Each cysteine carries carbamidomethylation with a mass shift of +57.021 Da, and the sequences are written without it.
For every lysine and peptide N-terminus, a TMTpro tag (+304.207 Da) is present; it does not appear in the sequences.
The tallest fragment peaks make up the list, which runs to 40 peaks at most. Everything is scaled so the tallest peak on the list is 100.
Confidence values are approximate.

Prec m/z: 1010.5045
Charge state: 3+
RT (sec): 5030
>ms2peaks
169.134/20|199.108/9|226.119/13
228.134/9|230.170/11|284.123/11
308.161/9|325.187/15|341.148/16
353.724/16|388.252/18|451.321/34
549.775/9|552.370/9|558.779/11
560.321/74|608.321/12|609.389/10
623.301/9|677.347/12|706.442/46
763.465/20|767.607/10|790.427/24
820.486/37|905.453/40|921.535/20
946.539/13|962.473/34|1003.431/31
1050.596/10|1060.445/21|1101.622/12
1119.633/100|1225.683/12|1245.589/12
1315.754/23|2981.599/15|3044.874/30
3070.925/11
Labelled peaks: y1 (451.32), y2 (552.37), y3 (609.39), y4 (706.44), y4++ (353.72), y5 (763.47), y6 (820.49), y7 (921.54), y9 (1119.63), y9++ (560.32), y11 (1315.75), b3 (608.32), b6 (1003.43), b7 (1060.45), y9-H2O (1101.62), b4-H3PO4 (677.35), b5-H3PO4 (790.43), b6-H3PO4 (905.45), b7-H3PO4 (962.47), b10-H3PO4 (1245.59), int. PT (199.11), int. QP (226.12), int. VQ (228.13), int. PGE (284.12), int. VQP (325.19), int. GPGE (341.15)
Candidate sequences:
  STDS(ph)LDGPGEGSVQPVPTTGGPGTK (0.98)
Taxon: Mus musculus

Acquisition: The sample was obtained from Mus musculus. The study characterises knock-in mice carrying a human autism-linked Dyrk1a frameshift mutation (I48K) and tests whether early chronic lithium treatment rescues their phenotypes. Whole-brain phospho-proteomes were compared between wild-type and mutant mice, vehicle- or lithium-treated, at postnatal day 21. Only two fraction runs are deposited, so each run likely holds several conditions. Experimental condition: material: whole brain; time: postnatal day 21; extract: phosphopeptide immunoaffinity enrichment. Digestion of the proteins employed trypsin. Recorded with HCD fragmentation (instrument: Orbitrap Fusion).